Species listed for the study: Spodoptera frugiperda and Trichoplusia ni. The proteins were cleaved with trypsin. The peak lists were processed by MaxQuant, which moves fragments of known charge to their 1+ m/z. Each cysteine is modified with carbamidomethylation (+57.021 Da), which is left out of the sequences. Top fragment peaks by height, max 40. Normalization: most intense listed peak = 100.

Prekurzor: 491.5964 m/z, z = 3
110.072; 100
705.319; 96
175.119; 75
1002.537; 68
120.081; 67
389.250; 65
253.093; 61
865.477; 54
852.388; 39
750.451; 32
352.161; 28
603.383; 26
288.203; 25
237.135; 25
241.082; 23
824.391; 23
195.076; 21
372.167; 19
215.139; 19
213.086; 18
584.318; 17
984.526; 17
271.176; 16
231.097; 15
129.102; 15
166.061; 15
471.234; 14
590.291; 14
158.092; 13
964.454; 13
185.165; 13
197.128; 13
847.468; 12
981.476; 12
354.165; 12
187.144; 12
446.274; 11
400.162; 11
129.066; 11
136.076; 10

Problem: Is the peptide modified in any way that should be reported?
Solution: No, there is none to report.

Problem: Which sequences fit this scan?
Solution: EEIVHDFLTTLR [99%]

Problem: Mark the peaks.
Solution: H immonium = 110.072; F immonium = 120.081; y1-NH3+ = 158.092; y1+ = 175.119; internal LT-CO = 187.144; internal LT-H2O = 197.128; internal LT = 215.139; a2+ = 231.097; internal VH = 237.135; b2-H2O+ = 241.082; internal HD = 253.093; y2-NH3+ = 271.176; y2+ = 288.203; internal VHD = 352.161; b3-H2O+ = 354.165; y3+ = 389.250; internal HDF = 400.162; b5-H2O+ = 590.291; y5+ = 603.383; b6-H2O+ = 705.319; y6+ = 750.451; y7-H2O+ = 847.468; b7-H2O+ = 852.388; y7+ = 865.477; y8-H2O+ = 984.526; y8+ = 1002.537

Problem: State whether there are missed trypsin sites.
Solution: Zero missed sites.

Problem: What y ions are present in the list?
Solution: y1, y2, y3, y5, y6, y7 and y8.

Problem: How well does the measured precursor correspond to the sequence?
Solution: Error in ppm: +0.2 (calculated m/z 491.5963).

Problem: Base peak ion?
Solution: The m/z 110.072 peak is H immonium, meaning the immonium ion of histidine.